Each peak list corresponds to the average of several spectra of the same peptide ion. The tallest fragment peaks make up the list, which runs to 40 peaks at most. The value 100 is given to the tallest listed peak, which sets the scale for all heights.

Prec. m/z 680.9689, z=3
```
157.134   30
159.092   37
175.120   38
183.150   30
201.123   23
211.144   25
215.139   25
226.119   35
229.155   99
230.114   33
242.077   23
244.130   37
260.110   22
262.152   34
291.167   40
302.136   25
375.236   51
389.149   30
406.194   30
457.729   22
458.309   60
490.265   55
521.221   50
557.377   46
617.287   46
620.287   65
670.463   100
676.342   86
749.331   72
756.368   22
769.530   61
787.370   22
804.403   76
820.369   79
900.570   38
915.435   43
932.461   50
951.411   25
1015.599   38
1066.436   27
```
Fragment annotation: a(2) 157.134 | y(3) 291.167 | y(6)-NH3++ 302.136 | internal ADMA 389.149 | y(4) 406.194 | y(5) 521.221 | y(6) 620.287 | y(7) 749.331 | y(8) 820.369 | y(9) 951.411 | y(10) 1066.436
Proposed peptide: ALNTLEMMADMAEVDDSGK - 90%
Formula: C82H137N21O33S3
Monoisotopic mass: 2039.8850 Da
Cleavages seen: 8 of 18

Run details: The specimen is from Escherichia coli. MS2 fragmentation method: HCD.